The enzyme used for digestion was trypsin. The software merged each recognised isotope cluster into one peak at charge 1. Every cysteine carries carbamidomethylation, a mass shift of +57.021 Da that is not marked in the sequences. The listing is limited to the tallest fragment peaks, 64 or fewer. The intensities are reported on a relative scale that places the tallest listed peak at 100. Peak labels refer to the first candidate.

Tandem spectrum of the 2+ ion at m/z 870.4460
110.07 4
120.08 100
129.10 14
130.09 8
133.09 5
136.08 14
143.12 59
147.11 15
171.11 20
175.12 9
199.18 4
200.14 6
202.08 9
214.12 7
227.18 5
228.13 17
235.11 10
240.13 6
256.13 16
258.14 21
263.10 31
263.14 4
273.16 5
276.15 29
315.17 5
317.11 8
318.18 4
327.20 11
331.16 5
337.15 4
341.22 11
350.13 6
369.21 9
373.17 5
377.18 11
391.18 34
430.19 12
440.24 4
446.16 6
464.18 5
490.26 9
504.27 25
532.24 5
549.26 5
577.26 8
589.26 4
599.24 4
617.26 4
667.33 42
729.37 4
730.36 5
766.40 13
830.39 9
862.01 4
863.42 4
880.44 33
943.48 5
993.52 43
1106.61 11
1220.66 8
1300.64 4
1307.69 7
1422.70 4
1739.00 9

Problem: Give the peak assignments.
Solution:
- F immonium, 120.08
- y1-H2O, 129.10
- y1-NH3, 130.09
- Y immonium, 136.08
- a2, 143.12
- y1, 147.11
- b2, 171.11
- int II-CO, 199.18
- int NI-CO, 200.14
- int SN, 202.08
- int NV, 214.12
- int II, 227.18
- int NI, 228.13
- int FD-CO, 235.11
- y2-H2O, 258.14
- int FD, 263.10
- int VY, 263.14
- y2, 276.15
- int SNI, 315.17
- int DSN, 317.11
- b3, 318.18
- int INV, 327.20
- int NII, 341.22
- int FDS, 350.13
- y3-H2O, 373.17
- int NVY, 377.18
- y3, 391.18
- int DSNI, 430.19
- int FDSN, 464.18
- int INVY, 490.26
- y4, 504.27
- b6-NH3, 617.26
- y5, 667.33
- y6, 766.40
- y7-NH3, 863.42
- y7, 880.44
- y8, 993.52
- y9, 1106.61
- y10, 1220.66
- y11, 1307.69
- y12, 1422.70

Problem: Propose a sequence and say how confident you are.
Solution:
* GIFDSNIINVYLDEK (99%)

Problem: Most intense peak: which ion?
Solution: The ion F immonium gives the peak at m/z 120.08; it corresponds to the immonium ion of phenylalanine.